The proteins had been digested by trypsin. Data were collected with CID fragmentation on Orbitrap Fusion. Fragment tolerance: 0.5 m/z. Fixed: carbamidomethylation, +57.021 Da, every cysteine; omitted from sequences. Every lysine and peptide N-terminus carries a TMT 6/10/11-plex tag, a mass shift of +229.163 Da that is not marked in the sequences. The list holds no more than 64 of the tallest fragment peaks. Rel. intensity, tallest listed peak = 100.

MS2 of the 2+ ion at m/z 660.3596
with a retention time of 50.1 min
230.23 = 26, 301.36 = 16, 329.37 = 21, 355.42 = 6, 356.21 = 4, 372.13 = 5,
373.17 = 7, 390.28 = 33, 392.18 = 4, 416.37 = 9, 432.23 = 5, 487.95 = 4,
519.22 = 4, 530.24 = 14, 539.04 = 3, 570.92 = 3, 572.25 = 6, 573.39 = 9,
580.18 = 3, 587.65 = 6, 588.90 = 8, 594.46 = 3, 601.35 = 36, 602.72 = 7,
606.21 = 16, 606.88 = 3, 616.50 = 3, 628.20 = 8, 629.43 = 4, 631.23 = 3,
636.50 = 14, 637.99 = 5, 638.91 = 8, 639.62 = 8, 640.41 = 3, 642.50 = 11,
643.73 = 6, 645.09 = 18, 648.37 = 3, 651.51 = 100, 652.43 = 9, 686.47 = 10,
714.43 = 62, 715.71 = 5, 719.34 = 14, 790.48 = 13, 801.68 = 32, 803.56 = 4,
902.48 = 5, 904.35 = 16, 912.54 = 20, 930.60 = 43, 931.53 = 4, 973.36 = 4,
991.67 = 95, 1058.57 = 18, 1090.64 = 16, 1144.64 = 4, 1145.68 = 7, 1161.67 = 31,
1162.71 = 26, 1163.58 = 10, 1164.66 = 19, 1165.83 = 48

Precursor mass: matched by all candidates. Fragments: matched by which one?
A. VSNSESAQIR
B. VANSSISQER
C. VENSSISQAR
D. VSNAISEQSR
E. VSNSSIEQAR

D fits best. b and y ion matches: 7 for A, 8 for B, 4 for C, 16 for D and 8 for E.

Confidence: 99%
Fragment assignments: 301.36 [a1], 329.37 [b1], 372.13 [y3-H2O], 373.17 [y3-NH3], 390.28 [y3], 416.37 [b2], 519.22 [y4], 530.24 [b3], 573.39 [a4], 601.35 [b4], 606.21 [y5], 651.51 [precursor-H2O++], 686.47 [a5], 714.43 [b5], 719.34 [y6], 790.48 [y7], 801.68 [b6], 902.48 [a7], 904.35 [y8], 912.54 [b7-H2O], 930.60 [b7], 931.53 [b7 isotope], 973.36 [y9-H2O], 991.67 [y9], 1058.57 [b8], 1145.68 [b9]